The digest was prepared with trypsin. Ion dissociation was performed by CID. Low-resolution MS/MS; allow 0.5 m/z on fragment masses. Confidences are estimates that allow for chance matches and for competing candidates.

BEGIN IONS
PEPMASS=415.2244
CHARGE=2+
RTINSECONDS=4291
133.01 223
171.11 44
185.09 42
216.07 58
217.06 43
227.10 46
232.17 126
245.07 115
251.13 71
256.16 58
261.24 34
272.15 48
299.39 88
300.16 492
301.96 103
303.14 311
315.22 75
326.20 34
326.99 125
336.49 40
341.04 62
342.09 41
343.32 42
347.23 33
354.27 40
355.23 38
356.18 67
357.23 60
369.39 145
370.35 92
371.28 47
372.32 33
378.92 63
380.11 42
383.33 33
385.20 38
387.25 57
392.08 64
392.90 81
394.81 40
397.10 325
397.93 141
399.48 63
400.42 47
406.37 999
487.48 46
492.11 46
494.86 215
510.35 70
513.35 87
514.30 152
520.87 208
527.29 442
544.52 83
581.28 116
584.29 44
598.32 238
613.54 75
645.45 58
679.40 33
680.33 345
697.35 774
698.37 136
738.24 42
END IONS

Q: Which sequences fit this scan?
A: AIDNLAVN [firm, 98%]

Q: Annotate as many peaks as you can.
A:
y1+: 133.01
b2+: 185.09
y2+: 232.17
a3+: 272.15
b3+: 300.16
y3+: 303.14
prec-H2O++: 406.37
b5-NH3+: 510.35
y5-NH3+: 513.35
b5+: 527.29
b6-NH3+: 581.28
b6+: 598.32
b7-H2O+: 679.40
b7-NH3+: 680.33
b7+: 697.35
b7+ 13C: 698.37

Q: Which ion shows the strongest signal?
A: The annotation at m/z 406.37 is prec-H2O++, which stands for the whole peptide after loss of water.

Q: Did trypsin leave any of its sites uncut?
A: None.

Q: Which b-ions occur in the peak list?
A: b2, b3, b5, b6 and b7.